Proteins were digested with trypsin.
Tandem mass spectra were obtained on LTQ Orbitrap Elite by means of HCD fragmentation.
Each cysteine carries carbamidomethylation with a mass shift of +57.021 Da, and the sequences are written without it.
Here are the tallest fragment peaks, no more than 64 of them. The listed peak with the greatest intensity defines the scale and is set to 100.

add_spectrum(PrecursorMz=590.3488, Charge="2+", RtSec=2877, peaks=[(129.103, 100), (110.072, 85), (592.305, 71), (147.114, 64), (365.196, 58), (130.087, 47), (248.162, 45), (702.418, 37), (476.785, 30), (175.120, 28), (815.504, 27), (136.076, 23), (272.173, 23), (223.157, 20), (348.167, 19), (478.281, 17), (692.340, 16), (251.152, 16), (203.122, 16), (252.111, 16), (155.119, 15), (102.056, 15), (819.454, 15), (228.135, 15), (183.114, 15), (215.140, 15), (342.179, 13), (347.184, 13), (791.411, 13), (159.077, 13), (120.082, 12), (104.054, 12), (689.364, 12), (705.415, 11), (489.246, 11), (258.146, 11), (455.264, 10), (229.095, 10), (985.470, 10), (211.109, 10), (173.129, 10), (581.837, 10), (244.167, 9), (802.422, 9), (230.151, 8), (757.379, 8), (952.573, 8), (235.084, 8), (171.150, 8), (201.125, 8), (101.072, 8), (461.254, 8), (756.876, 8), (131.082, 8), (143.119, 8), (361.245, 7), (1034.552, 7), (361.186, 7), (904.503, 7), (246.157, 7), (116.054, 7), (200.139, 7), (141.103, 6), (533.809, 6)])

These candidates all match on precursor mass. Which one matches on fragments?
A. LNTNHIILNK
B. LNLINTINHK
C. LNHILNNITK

C, sequence LNHILNNITK. The b and y ion matches total 6 for A, 5 for B and 12 for C.

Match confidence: high, 99%
Assigned peaks: 147.114 (y1), 248.162 (y2), 361.245 (y3), 702.418 (y6), 815.504 (y7), 476.785 (y8++), 533.809 (y9++), 228.135 (b2), 365.196 (b3), 478.281 (b4), 705.415 (b6), 819.454 (b7), 129.103 (y1-H2O), 130.087 (y1-NH3), 230.151 (y2-H2O), 211.109 (b2-NH3), 347.184 (b3-H2O), 348.167 (b3-NH3), 461.254 (b4-NH3), 802.422 (b7-NH3), 200.139 (a2), 581.837 (precursor-NH3++), 215.140 (internal IT), 223.157 (internal HI-CO), 229.095 (internal NN), 251.152 (internal HI), 252.111 (internal NH), 342.179 (internal LNN), 455.264 (internal ILNN), 110.072 (immonium H)